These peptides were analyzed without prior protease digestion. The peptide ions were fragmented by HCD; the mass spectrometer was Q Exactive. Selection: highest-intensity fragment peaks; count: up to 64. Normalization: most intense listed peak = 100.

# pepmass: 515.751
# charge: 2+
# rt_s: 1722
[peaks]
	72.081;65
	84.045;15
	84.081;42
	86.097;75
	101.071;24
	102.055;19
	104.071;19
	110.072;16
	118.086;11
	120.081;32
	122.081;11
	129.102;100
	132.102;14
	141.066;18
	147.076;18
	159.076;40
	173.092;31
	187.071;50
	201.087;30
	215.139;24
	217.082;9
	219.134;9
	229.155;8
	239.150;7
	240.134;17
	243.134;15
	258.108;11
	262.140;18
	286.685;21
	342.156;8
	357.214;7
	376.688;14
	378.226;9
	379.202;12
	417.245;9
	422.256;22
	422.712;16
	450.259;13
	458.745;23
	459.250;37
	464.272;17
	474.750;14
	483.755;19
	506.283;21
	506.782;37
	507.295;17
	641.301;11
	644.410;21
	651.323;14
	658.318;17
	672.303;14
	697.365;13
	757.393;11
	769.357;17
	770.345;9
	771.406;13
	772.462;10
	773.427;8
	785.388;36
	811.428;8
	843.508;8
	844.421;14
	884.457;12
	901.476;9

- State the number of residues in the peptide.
  Length: 9 residues.

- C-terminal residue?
  Aspartate, written D.

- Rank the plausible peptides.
  GEFGHIQKD - 90%

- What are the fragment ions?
  y2 = 262.140; y6 = 697.365; y7 = 844.421; y7++ = 422.712; b2 = 187.071; b6 = 641.301; b7 = 769.357; a2 = 159.076; int. FGH = 342.156; imm E-H2O = 84.045; imm K-NH3 = 84.081; imm L/I = 86.097; imm Q = 101.071; imm E = 102.055; imm H = 110.072; imm F = 120.081

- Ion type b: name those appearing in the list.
  b2, b6 and b7.